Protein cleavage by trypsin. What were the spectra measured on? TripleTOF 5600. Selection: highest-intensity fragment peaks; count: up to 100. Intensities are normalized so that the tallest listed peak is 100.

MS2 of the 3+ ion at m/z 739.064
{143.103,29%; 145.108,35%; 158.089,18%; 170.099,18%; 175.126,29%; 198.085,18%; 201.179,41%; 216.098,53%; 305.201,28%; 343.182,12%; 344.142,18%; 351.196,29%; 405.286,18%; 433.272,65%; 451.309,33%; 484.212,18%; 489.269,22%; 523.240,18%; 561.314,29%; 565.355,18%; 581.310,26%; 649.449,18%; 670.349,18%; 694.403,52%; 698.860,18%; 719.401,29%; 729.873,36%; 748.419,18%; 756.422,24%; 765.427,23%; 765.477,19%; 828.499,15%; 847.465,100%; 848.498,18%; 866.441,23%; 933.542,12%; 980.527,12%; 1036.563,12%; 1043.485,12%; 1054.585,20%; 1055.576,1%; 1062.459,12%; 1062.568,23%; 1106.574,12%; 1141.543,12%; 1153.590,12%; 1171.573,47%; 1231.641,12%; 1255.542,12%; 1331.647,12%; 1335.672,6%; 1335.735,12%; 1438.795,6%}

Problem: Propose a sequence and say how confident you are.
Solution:
  (itraq8)-QQSAQSQVSTTAENK(itraq8)	99%

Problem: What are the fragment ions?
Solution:
433.272 b1
451.309 y1
565.355 y2
694.403 y3
719.401 b4
748.419 y4-NH3
765.427 y4
847.465 b5
1036.563 y7-H2O
1054.585 y7
1062.568 b7
1231.641 b9-NH3

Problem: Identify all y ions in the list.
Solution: y1, y2, y3, y4 and y7.

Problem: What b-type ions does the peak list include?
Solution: b1, b4, b5 and b7.